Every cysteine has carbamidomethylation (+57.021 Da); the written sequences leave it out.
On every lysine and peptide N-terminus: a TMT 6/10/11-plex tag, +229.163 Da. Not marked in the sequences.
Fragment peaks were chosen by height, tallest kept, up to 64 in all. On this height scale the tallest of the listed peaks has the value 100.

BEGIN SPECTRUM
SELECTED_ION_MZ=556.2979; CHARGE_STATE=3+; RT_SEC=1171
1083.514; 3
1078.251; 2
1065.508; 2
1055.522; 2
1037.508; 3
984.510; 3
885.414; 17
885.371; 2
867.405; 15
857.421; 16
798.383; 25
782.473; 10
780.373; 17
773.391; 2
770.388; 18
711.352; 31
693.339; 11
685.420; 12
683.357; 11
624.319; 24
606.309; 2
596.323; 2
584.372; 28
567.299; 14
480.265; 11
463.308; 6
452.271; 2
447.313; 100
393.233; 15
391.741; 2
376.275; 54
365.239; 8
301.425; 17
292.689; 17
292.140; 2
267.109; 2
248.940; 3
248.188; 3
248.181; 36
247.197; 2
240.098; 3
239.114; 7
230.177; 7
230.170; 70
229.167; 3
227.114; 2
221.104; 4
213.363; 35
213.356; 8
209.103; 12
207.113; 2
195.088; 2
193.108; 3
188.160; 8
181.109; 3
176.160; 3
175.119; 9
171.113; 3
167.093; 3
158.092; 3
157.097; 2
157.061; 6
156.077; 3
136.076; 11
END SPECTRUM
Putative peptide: YSSGSSSPTHAK
Conf.: 99%
Close rivals: none found
PTMs: only the fixed ones
Formula: C66[13C]8H117N17[15N]2O24
Calculated monoisotopic mass: 1665.8728 Da
Matched intensity: 75%
Protein match: Claudin-11 (Cldn11, Q60771)
Protein positions: 192-203
Specificity: one end was not made by the enzyme
What each peak is: 136.076 [imm. Y] | 181.109 [int(HA-CO)] | 209.103 [int(HA)] | 221.104 [int(TH-H2O)] | 230.170 [cleaved tag] | 239.114 [int(TH)] | 292.689 [y3^2+] | 365.239 [a1] | 376.275 [y1] | 391.741 [y5^2+] | 393.233 [b1] | 447.313 [y2] | 452.271 [a2] | 480.265 [b2] | 567.299 [b3] | 584.372 [y3] | 596.323 [a4] | 606.309 [b4-H2O] | 624.319 [b4] | 683.357 [a5] | 685.420 [y4] | 693.339 [b5-H2O] | 711.352 [b5] | 770.388 [a6] | 780.373 [b6-H2O] | 782.473 [y5] | 798.383 [b6] | 857.421 [a7] | 867.405 [b7-H2O] | 885.414 [b7] | 1055.522 [a9] | 1065.508 [b9-H2O] | 1083.514 [b9]

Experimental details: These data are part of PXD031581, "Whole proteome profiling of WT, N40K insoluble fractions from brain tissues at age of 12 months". Species: Mus musculus. Experimental condition: run type: fraction series; material: hippocampus; time: 12 months of age; extract: RIPA-insoluble fraction (8 M urea, 2% SDS); tmt mix: wild type and N40K transgenic; fraction: 28. Peptides were generated by digestion with trypsin. Which instrument and fragmentation? Q Exactive HF and HCD.